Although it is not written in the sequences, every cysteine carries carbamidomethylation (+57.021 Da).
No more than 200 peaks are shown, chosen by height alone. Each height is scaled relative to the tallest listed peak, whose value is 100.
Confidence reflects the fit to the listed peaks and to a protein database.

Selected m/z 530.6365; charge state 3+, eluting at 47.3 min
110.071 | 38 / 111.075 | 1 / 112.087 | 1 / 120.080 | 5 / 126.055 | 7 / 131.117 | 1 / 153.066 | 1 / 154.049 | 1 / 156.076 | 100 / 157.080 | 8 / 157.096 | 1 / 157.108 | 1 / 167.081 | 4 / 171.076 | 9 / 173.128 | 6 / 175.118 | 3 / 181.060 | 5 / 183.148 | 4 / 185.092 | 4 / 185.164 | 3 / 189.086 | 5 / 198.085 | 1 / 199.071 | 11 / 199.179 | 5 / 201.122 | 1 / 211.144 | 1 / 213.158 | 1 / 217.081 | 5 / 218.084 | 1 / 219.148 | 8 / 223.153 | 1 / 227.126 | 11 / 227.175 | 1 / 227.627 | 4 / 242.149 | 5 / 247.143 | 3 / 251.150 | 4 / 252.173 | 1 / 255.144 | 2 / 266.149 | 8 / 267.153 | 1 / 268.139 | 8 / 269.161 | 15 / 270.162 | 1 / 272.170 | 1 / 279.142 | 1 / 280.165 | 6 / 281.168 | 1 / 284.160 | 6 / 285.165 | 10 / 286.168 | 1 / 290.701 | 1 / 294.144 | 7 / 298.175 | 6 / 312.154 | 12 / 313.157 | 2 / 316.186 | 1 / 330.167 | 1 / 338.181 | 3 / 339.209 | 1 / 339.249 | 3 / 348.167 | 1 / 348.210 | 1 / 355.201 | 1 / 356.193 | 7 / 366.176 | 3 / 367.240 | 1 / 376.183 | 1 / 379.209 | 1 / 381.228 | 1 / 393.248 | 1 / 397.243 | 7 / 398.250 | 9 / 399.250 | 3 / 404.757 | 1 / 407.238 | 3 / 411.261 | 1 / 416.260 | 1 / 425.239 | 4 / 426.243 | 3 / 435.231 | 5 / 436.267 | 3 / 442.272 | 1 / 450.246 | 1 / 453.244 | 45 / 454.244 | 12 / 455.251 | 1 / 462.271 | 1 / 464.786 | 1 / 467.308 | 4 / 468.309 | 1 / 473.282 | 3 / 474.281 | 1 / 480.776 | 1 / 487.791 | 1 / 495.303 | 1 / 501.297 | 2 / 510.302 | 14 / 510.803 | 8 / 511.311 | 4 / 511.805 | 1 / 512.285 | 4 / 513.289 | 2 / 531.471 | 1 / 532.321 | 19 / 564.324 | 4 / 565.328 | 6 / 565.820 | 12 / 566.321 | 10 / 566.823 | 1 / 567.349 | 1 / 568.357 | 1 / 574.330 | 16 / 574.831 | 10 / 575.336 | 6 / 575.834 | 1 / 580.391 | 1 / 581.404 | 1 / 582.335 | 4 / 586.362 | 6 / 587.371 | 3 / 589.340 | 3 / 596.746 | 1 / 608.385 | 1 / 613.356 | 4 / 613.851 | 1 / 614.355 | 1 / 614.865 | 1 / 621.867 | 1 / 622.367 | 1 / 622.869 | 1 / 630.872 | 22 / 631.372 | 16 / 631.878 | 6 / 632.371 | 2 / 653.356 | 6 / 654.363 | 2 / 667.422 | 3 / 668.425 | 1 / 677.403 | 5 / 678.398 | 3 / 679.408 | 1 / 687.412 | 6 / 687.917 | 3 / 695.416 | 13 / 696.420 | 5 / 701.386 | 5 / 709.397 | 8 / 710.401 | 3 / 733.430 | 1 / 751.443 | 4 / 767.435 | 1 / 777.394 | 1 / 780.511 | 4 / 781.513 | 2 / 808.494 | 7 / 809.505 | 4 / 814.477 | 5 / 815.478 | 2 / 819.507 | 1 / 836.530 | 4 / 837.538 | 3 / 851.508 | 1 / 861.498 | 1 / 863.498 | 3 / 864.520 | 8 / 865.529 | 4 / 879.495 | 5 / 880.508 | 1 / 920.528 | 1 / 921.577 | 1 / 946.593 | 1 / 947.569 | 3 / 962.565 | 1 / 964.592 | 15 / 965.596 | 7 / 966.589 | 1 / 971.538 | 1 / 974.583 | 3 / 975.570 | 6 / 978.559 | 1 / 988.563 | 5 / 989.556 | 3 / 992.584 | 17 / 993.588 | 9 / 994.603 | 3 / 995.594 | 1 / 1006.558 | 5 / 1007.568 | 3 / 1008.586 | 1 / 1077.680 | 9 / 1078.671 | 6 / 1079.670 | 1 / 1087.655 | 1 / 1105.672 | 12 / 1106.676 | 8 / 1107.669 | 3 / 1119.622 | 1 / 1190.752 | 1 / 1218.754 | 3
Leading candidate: ESILQRPLSLPSLH
Estimated confidence: very strong, 99%
Alternative assignments: none found
Elemental formula: C71H120N20O21; Monoisotopic mass: 1588.8937 Da; Precursor error: -3.8 ppm; Share of listed intensity explained: 57%; Bonds covered: 10 of 13; Source protein: Esterase OVCA2 (OVCA2, Q8WZ82); Residues: 160-173; Protein's organism: Homo sapiens; Precursor neutral mass: 1588.888 Da; Order taken from the database: E1-S2, P7-L8, S9-L10
Fragment matches: 156.076 [y1] | 269.161 [y2] | 356.193 [y3] | 453.244 [y4] | 227.126 [y4++] | 653.356 [y6] | 863.498 [y8] | 510.302 [y9++] | 574.330 [y10++] | 630.872 [y11++] | 687.412 [y12++] | 217.081 [b2] | 330.167 [b3] | 251.150 [y2-H2O] | 338.181 [y3-H2O] | 435.231 [y4-H2O] | 501.297 [y9-H2O++] | 565.328 [y10-H2O++] | 565.820 [y10-NH3++] | 621.867 [y11-H2O++] | 199.071 [b2-H2O] | 312.154 [b3-H2O] | 425.239 [b4-H2O] | 709.397 [b6-H2O] | 355.201 [b6-H2O++] | 1006.558 [b9-H2O] | 189.086 [a2] | 157.096 [internal-PS-CO] | 167.081 [internal-PS-H2O] | 173.128 [internal-SI-CO] | 183.148 [internal-PL-CO] | 185.092 [internal-PS] | 199.179 [internal-IL-CO] | 201.122 [internal-SI] | 211.144 [internal-PL] | 227.175 [internal-IL] | 242.149 [internal-LQ] | 280.165 [internal-PLS-H2O] | 285.165 [internal-QR] | 298.175 [internal-PLS] | 398.250 [internal-LQR] | 411.261 [internal-PLSL] | 495.303 [internal-LQRP] | 110.071 [Imm-H] | 112.087 [Imm-R-NH3] | 111.075 [Imm-H isotope] | 157.080 [y1 isotope] | 218.084 [b2 isotope] | 227.627 [y4++ isotope] | 270.162 [y2 isotope] | 281.168 [internal-PLS-H2O isotope] | 286.168 [internal-QR isotope] | 313.157 [b3-H2O isotope] | 399.250 [internal-LQR isotope] | 426.243 [b4-H2O isotope] | 454.244 [y4 isotope] | 455.251 [y4 2nd isotope] | 510.803 [y9++ isotope] | 566.321 [y10-NH3++ isotope] | 566.823 [y10-NH3++ 2nd isotope] | 574.831 [y10++ isotope] | 575.336 [y10++ 2nd isotope] | 575.834 [y10++ 3rd isotope] | 622.367 [y11-H2O++ isotope] | 622.869 [y11-H2O++ 2nd isotope] | 631.372 [y11++ isotope] | 631.878 [y11++ 2nd isotope] | 654.363 [y6 isotope] | 687.917 [y12++ isotope] | 710.401 [b6-H2O isotope] | 1007.568 [b9-H2O isotope]

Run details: In terms of species, the sample is from Homo sapiens. Fragmentation | HCD.